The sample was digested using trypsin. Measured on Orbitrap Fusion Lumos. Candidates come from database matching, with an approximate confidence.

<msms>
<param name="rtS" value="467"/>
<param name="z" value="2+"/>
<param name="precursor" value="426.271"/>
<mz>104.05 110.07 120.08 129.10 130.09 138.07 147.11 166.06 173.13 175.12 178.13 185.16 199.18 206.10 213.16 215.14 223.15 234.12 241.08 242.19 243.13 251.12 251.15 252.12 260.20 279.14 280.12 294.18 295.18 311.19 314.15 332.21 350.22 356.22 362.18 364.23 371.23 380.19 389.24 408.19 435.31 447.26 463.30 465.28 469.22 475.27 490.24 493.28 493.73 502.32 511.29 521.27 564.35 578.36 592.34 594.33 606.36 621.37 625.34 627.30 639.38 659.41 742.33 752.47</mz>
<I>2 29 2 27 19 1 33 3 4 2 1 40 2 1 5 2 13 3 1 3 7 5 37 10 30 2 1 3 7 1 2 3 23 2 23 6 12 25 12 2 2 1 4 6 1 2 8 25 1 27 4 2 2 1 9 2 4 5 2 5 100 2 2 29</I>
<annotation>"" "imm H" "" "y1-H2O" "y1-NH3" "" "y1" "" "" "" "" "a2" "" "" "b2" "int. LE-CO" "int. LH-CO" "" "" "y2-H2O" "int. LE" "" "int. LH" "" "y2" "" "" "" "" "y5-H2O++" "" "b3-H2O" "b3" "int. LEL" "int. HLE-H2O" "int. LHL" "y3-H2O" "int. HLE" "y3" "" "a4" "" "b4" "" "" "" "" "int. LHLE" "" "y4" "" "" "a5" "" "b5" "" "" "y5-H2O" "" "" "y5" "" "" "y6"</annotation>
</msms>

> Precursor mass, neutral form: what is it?
850.527 Da, from (m/z − 1.00728) × 2.

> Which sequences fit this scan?
VLHLELK
Reliability: 99%
Alternative assignments: none

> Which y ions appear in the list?
y1, y2, y3, y4, y5 and y6.

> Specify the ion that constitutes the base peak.
At m/z 639.38 the ion is y5, which denotes the last 5 residues (HLELK), charge 1+.